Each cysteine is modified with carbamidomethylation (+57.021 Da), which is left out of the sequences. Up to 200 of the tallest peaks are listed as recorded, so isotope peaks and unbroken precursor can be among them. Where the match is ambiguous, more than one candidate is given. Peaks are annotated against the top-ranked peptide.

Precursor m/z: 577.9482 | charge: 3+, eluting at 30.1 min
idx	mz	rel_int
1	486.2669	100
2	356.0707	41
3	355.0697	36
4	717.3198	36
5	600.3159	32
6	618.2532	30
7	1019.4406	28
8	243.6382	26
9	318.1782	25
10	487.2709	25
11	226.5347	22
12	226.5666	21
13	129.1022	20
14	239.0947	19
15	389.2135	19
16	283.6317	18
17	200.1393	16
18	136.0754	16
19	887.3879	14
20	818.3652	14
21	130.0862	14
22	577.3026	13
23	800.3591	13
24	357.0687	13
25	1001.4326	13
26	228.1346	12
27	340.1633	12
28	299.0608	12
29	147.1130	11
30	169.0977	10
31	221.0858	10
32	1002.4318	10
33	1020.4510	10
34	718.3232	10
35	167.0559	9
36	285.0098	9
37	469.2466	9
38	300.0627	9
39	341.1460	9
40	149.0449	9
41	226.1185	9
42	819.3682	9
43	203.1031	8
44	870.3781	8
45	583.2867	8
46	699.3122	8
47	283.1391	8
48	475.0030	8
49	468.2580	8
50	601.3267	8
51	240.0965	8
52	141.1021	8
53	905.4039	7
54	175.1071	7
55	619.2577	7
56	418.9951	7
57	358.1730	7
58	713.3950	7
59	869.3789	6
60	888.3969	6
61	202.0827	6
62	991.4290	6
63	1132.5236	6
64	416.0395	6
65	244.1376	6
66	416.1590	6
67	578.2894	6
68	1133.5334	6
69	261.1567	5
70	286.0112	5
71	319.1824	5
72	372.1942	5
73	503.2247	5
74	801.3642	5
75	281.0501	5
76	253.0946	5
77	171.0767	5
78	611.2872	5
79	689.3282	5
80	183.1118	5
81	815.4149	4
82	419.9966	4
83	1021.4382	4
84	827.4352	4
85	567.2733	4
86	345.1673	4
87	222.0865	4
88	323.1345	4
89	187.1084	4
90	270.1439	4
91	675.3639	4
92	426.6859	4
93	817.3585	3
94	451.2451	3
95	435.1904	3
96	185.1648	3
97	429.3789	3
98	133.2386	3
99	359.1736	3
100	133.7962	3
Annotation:
y1+ +K 147.1130
y2+ +N 261.1567
y3+ +G 318.1782
y4+ +A 389.2135
y5+ +P 486.2669
y5++ 243.6382
y6+ +N 600.3159
y7+ +L 713.3950
y8+ +N 827.4352
b2+ +TT 203.1031
b4+ +YH 503.2247
b5+ +D 618.2532
b6+ +V 717.3198
b7+ +T 818.3652
b8+ +S 905.4039
b9+ +N 1019.4406
b10+ +L 1132.5236
y1-H2O+ 129.1022
y1-NH3+ 130.0862
y4-NH3+ 372.1942
y5-NH3+ 469.2466
y6-NH3+ 583.2867
b6-H2O+ 699.3122
b7-H2O+ 800.3591
b8-H2O+ 887.3879
b9-H2O+ 1001.4326
a2+ 175.1071
a6+ 689.3282
internal PA-CO 141.1021
internal PA 169.0977
internal NL-CO 200.1393
internal SN 202.0827
internal PAG 226.1185
internal NL 228.1346
internal HD 253.0946
internal NPA 283.1391
internal NPAG 340.1633
internal YHD 416.1590
Y immonium 136.0754
y5++ isotope 244.1376
y3+ isotope 319.1824
y5+ isotope 487.2709
b5+ isotope 619.2577
b6+ isotope 718.3232
b7-H2O+ isotope 801.3642
b7+ isotope 819.3682
b8-H2O+ isotope 888.3969
b9-H2O+ isotope 1002.4318
b9+ isotope 1020.4510
b10+ isotope 1133.5334
Suggested sequence: TTYHDVTSNLNPAGNK
Confidence: near certain, 99%
Close rivals: none
Molecular formula: C73H114N22O27; Theoretical neutral mass: 1730.8224 Da; Bonds covered: 13 of 15; Protein: Dienelactone hydrolase domain-containing protein (FOMPIDRAFT_154233, S8FST8); Order not fixed by the main ion series: Y3-H4

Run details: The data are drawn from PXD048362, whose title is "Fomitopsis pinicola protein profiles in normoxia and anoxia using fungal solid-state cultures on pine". Taxon: Fomitopsis pinicola. Cleaved with trypsin. Analysis was carried out on Orbitrap Exploris 480.